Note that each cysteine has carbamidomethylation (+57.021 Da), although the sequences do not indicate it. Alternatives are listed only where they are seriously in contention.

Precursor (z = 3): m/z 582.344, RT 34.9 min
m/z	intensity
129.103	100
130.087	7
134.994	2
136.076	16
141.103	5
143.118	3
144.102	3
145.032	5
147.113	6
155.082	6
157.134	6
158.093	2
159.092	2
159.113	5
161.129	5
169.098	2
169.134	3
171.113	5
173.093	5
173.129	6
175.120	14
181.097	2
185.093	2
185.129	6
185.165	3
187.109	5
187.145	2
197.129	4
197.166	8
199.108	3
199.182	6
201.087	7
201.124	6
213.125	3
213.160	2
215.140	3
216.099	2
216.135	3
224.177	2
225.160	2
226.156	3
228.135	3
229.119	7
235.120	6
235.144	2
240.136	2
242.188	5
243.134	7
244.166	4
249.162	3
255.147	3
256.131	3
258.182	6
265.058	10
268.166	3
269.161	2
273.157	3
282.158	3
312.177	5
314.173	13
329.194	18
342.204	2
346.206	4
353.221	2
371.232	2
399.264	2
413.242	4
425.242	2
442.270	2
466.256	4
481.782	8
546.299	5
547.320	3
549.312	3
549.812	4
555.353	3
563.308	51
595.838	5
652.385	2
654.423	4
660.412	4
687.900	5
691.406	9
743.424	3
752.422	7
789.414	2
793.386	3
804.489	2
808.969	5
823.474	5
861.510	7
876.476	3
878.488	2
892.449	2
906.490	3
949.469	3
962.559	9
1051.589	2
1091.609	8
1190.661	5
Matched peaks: 175.120: y1, 329.194: y3, 466.256: y4, 563.308: y5, 282.158: y5(2+), 691.406: y6, 346.206: y6(2+), 804.489: y7, 861.510: y8, 962.559: y9, 481.782: y9(2+), 1091.609: y10, 546.299: y10(2+), 1190.661: y11, 595.838: y11(2+), 652.385: y12(2+), 687.900: y13(2+), 752.422: y14(2+), 808.969: y15(2+), 242.188: b2, 371.232: b3, 442.270: b4, 555.353: b5, 654.423: b6, 158.093: y1-17, 743.424: y14-18(2+), 224.177: b2-18, 225.160: b2-17, 353.221: b3-18, 425.242: b4-17, 213.125: b4-17(2+), 314.173: int. LEA, 342.204: int. IVE, 413.242: int. EAIV
Best candidate: KLEAIVETGIKPHPGR (confidence 0.99)
Modifications: none | Formula: C78H133N23O22 | Share of listed intensity explained: 38% | Cleavages seen: 14 of 15 | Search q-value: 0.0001 | Organism: Kuenenia stuttgartiensis | Measured neutral mass: 1744.010 Da | Residues the ladder does not order: P14-G15

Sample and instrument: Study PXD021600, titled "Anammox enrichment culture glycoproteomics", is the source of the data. Species listed for the study: Candidatus Kuenenia stuttgartensis and Candidatus Brocadia sapporoensis. The study characterises the surface-layer protein glycosylation of anammox bacteria, mainly Ca. Kuenenia stuttgartiensis, using a new untargeted glycoproteomics approach that bins glycan masses from high-resolution shotgun proteomics data. Enrichment culture biomass and a gel-isolated putative surface-layer protein of Ca. Brocadia sapporoensis were analysed. Sample conditions: material: enrichment culture biomass. Enzyme: trypsin. Fragment spectra were generated by HCD and measured on Q Exactive.